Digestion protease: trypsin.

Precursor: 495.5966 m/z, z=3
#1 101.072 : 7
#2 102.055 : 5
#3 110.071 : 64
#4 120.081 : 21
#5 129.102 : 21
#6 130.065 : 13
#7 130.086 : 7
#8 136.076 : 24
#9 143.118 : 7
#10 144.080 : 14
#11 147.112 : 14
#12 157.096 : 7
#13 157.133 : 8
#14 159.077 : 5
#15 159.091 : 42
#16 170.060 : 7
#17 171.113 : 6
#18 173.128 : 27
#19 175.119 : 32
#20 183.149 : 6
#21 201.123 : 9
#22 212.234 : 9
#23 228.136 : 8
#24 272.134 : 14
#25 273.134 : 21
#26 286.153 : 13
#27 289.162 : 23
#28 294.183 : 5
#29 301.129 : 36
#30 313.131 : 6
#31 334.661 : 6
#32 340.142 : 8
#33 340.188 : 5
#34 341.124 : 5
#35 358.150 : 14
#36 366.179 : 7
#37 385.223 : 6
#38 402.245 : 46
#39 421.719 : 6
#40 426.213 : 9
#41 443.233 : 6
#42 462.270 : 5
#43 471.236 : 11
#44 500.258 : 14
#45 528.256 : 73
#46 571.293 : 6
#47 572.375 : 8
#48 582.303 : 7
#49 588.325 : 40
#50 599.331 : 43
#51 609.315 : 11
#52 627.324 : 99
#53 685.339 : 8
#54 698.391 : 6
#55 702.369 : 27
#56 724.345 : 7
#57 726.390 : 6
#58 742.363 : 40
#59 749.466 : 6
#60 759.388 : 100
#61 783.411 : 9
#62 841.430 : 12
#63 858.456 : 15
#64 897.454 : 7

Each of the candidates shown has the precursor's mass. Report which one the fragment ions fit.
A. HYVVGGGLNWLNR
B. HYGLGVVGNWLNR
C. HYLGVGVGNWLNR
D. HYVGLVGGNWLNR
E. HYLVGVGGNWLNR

Select B (HYGLGVVGNWLNR).

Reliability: very high, 99%
Peaks accounted for: 110.071 -> immonium H; 129.102 -> int GV-CO; 136.076 -> immonium Y; 143.118 -> int GL-CO; 157.096 -> int GV; 159.091 -> immonium W; 171.113 -> int GL; 175.119 -> y1; 228.136 -> int LN; 272.134 -> y2-NH3; 273.134 -> a2; 286.153 -> y4-NH3++; 289.162 -> y2; 301.129 -> b2; 340.142 -> b3-H2O; 358.150 -> b3; 402.245 -> y3; 471.236 -> b4; 500.258 -> a5; 528.256 -> b5; 571.293 -> y4-NH3; 588.325 -> y4; 599.331 -> a6; 609.315 -> b6-H2O; 627.324 -> b6; 685.339 -> y5-NH3; 702.369 -> y5; 726.390 -> b7; 742.363 -> y6-NH3; 759.388 -> y6; 783.411 -> b8; 841.430 -> y7-NH3; 858.456 -> y7; 897.454 -> b9